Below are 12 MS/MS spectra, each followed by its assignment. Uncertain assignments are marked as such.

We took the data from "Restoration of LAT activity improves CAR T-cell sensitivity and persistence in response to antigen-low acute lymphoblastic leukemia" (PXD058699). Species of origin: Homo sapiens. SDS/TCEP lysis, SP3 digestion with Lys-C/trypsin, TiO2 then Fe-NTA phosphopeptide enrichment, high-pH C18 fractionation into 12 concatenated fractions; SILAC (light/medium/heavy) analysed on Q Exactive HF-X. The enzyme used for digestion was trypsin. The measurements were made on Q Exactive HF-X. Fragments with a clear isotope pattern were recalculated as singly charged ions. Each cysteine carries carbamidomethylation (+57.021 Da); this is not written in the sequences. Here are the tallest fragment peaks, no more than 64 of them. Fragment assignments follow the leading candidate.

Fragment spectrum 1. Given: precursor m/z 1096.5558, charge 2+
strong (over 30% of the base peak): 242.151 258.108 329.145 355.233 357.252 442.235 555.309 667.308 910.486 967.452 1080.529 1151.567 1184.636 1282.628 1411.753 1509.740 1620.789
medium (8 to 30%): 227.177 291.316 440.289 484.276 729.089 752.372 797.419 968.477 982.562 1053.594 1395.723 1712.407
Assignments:
- 357.252: y3
- 752.372: y6
- 967.452: y8
- 1080.529: y9
- 1151.567: y10
- 1282.628: y11
- 1395.723: y12
- 1509.740: y13
- 227.177: b2
- 355.233: b3
- 484.276: b4
- 555.309: b5
- 797.419: b7
- 910.486: b8
- 440.289: y4-H3PO4
- 982.562: y9-H3PO4
- 1053.594: y10-H3PO4
- 1184.636: y11-H3PO4
- 1411.753: y13-H3PO4
- 1620.789: y14-NH3
- 242.151: internal LQ
- 258.108: internal QE
- 329.145: internal QEA
Match: ILQEAQNLMALTNVDT(ph)PLK
How sure: very high
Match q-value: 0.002

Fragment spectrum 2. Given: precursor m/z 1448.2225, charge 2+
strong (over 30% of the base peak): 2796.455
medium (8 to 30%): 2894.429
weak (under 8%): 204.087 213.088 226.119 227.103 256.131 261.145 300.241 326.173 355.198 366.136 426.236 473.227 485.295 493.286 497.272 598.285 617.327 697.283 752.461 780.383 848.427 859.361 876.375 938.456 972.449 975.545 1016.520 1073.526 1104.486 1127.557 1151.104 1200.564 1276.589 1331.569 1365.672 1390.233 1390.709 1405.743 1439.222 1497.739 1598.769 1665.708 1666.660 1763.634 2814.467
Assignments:
- 485.295: y4
- 752.461: y7
- 1073.526: y10
- 256.131: b3
- 355.198: b4
- 426.236: b5
- 497.272: b6
- 975.545: y10-H3PO4
- 1151.104: y25-H3PO4^2
- 1439.222: precursor-H2O^2
Match: (ac)-AAAVAAPLAAGGEEAAATTSVPGS(ph)PGLPGRR
How sure: low

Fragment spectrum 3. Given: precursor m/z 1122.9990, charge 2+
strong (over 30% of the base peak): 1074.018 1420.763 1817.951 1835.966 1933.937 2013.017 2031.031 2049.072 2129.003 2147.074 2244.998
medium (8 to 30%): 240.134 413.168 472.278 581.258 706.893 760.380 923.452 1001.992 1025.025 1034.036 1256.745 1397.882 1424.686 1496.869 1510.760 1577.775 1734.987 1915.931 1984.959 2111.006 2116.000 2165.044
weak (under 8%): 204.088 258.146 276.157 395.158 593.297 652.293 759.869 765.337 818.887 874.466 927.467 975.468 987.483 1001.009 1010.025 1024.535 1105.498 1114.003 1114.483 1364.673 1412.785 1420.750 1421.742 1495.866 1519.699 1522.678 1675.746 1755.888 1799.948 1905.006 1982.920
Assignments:
- 276.157: y2
- 472.278: y4
- 818.887: y15^2
- 1933.937: y18
- 765.337: b7
- 975.468: b9
- 1519.699: b15
- 258.146: y2-H2O
- 987.483: y10-H3PO4
- 1835.966: y18-H3PO4
- 1915.931: y18-H2O
- 1001.992: y19-H3PO4^2
- 1675.746: b17-H3PO4
- 1074.018: precursor-H3PO4^2
- 1114.003: precursor-H2O^2
- 1114.483: precursor-NH3^2
- 2244.998: precursor
Match: GSS(ph)PSIRPIQGSQGSSS(ph)PVEK
How sure: moderate
Runners-up: GSS(ph)PSIRPIQGSQGSS(ph)SPVEK [very low]; GSS(ph)PSIRPIQGS(ph)QGSSSPVEK [very low]

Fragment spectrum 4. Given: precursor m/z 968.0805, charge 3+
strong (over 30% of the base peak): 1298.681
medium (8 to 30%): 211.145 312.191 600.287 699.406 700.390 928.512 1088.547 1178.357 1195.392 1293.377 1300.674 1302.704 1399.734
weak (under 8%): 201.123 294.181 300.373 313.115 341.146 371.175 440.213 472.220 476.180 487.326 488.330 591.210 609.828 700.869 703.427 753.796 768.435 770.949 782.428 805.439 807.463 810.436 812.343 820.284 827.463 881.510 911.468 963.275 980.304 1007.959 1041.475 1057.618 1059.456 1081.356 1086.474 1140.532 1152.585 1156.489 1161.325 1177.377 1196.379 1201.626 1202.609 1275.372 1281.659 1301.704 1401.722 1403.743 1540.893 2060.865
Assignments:
- 487.326: y4
- 699.406: y6
- 827.463: y7
- 928.512: y8
- 1088.547: y9
- 1201.626: y10
- 1298.681: y11
- 1399.734: y12
- 805.439: y14^2
- 1293.377: b11
- 810.436: y7-NH3
- 1281.659: y11-NH3
- 313.115: b4-H3PO4
- 476.180: b5-H3PO4
- 591.210: b6-H3PO4
- 820.284: b8-H3PO4
- 980.304: b9-H3PO4
- 1081.356: b10-H3PO4
- 1161.325: b10-H2O
- 1195.392: b11-H3PO4
- 1275.372: b11-H2O
- 211.145: internal PI
- 294.181: internal PIT-H2O
- 312.191: internal PIT
- 341.146: internal QPD
- 371.175: internal PLC
- 440.213: internal PDQV
- 600.287: internal PLCTQ
Match: AS(ph)GDYDNDCTNPITPLCTQPDQVIK
How sure: very high

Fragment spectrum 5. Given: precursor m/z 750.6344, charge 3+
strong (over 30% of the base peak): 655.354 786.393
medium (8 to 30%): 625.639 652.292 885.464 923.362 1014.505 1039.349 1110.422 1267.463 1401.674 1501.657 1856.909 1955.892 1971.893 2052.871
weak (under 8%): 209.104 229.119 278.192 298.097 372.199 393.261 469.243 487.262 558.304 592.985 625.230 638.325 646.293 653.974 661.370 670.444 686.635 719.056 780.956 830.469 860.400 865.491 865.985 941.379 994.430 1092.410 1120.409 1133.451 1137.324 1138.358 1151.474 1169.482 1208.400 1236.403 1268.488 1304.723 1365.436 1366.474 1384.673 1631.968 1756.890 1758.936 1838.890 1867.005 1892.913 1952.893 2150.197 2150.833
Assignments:
- 487.262: y4
- 558.304: y5
- 655.354: y6
- 786.393: y7
- 885.464: y8
- 1014.505: y9
- 372.199: b3
- 1137.324: b9
- 1236.403: b10
- 1365.436: b11
- 638.325: y6-NH3
- 1039.349: b9-H3PO4
- 1267.463: b11-H3PO4
- 1208.400: a10
- 229.119: internal VE
Match: RNTSS(ph)DNS(ph)DVEVMPAQSPR
How sure: very low
Runners-up: RNTS(ph)SDNS(ph)DVEVMPAQSPR [very low]; RNTS(ph)S(ph)DNSDVEVMPAQSPR [very low]

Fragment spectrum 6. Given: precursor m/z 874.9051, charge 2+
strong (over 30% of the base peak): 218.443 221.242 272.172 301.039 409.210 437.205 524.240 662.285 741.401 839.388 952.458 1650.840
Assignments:
- 272.172: y2
- 839.388: y8
- 952.458: y9
- 437.205: b4
- 524.240: b5
- 741.401: y8-H3PO4
- 409.210: a4
Match: (pyro)-QPDISCILGTGGKS(ph)PR
How sure: high

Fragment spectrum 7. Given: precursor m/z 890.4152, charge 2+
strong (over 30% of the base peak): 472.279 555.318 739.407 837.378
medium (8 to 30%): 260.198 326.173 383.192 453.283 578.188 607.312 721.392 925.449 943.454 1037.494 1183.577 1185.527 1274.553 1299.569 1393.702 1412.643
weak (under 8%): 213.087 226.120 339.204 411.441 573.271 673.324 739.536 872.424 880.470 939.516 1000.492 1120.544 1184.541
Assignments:
- 260.198: y2
- 472.279: y4
- 837.378: y7
- 1037.494: y9
- 1184.541: y10
- 1299.569: y11
- 1412.643: y12
- 943.454: b10
- 555.318: y5-H3PO4
- 739.407: y7-H3PO4
- 939.516: y9-H3PO4
- 925.449: b10-H2O
- 213.087: internal PD
- 226.120: internal AGP
- 326.173: internal PLD
- 339.204: internal AGPL
- 383.192: internal GPLD
- 578.188: internal PST(ph)PD
- 673.324: internal PLDM(ox)SL
Match: AAAGPLDM(ox)SLPST(ph)PDIK
How sure: high
Runners-up: AAAGPLDM(ox)SLPS(ph)TPDIK [very low]

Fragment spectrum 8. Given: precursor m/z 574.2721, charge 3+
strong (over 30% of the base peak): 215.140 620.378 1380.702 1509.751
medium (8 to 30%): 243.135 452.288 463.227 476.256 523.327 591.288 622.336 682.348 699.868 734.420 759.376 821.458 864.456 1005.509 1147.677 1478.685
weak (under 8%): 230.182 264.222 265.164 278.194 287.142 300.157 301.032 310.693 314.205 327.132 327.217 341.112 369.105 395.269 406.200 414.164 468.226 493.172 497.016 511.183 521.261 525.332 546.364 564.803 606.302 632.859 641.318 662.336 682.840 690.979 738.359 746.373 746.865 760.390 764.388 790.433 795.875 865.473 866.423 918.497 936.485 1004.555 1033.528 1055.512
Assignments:
- 406.200: y4
- 463.227: y5
- 591.288: y6
- 759.376: y8
- 1478.685: y14
- 243.135: b2
- 300.157: b3
- 287.142: y6-H2O^2
- 662.336: y13-H3PO4^2
- 1380.702: y14-H3PO4
- 1509.751: y15-H3PO4
- 864.456: b8-H3PO4
- 215.140: a2
- 327.217: internal GIR
Match: LEGIRPES(ph)PAQGSGSR
How sure: high
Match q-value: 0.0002

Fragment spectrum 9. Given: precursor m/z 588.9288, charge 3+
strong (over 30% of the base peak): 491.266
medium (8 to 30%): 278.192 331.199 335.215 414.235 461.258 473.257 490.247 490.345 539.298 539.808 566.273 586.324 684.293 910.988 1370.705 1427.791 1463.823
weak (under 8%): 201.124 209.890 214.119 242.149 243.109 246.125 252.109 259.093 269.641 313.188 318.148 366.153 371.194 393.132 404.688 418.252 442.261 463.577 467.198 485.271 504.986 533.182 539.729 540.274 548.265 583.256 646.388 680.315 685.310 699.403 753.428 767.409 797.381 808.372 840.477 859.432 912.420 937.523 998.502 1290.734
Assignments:
- 331.199: y3
- 583.256: y5
- 684.293: y6
- 797.381: y7
- 252.109: b3
- 366.153: b4
- 467.198: b5
- 566.273: b6
- 680.315: b7
- 808.372: b8
- 404.688: b8^2
- 313.188: y3-H2O
- 414.235: y4-H3PO4
- 485.271: y5-H3PO4
- 586.324: y6-H3PO4
- 699.403: y7-H3PO4
- 859.432: y8-H3PO4
- 548.265: b6-H2O
Match: GGHNTVNQCLTAT(ph)PSK
How sure: very high
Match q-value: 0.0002

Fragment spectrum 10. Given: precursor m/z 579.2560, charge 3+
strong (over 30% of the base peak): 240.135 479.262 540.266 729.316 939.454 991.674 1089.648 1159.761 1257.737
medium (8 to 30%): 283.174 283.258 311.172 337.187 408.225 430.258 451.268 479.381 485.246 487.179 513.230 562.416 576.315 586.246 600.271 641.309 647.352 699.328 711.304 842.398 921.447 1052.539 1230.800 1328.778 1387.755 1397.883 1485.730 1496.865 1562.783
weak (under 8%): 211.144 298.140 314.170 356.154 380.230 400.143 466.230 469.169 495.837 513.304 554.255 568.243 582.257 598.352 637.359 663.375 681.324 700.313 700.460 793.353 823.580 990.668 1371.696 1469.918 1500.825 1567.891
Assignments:
- 485.246: y5
- 600.271: y6
- 729.316: y7
- 842.398: y8
- 939.454: y9
- 1052.539: y10
- 582.257: y6-H2O
- 711.304: y7-H2O
- 356.154: y7-H2O^2
- 921.447: y9-H2O
- 586.246: b7-H3PO4
- 699.328: b8-H3PO4
Match: VSGS(ph)SGELPLEDGGSHK
How sure: low
Runners-up: VS(ph)GSSGELPLEDGGSHK [very low]; VSGSS(ph)GELPLEDGGSHK [very low]

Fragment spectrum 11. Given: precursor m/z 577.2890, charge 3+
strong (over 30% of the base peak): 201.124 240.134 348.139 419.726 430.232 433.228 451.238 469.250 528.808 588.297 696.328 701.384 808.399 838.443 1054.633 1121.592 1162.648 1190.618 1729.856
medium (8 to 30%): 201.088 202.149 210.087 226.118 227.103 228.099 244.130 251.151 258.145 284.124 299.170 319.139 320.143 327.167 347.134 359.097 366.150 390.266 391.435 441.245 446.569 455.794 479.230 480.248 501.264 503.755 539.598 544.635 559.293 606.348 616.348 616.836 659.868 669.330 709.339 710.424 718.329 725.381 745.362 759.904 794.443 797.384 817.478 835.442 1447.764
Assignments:
- 430.232: y4
- 501.264: y5
- 588.297: y6
- 701.384: y7
- 838.443: y8
- 419.726: y8^2
- 469.250: y9^2
- 1121.592: y11
- 258.145: y2-H2O
- 1190.618: y12-H3PO4
- 659.868: y13-H3PO4^2
- 1447.764: y14-H3PO4
- 759.904: y15-H3PO4^2
- 794.443: b8-H3PO4
- 544.635: precursor-H3PO4^3
- 1729.856: precursor
- 226.118: internal APG
- 284.124: internal PGE
Match: LAEKS(ph)PSVHISAPGEK
How sure: high
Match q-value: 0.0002

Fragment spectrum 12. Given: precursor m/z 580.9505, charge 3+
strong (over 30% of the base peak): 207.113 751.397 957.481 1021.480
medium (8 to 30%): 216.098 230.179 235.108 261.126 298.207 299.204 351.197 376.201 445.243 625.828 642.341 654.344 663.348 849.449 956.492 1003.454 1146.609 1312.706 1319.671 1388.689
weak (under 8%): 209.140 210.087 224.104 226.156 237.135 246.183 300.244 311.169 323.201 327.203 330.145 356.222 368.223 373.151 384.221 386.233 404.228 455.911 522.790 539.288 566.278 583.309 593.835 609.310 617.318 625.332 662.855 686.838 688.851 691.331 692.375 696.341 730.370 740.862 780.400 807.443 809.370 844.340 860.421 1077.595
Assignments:
- 246.183: y2
- 583.309: y5
- 654.344: y6
- 751.397: y7
- 376.201: y7^2
- 1077.595: y10
- 691.331: y12^2
- 740.862: y13^2
- 261.126: b2
- 1146.609: y11-H3PO4
- 642.341: y12-H3PO4^2
- 566.278: b5-H3PO4
- 844.340: b7-H2O
Match: IM(ox)VHS(ph)PTKPASYSVK
How sure: very high
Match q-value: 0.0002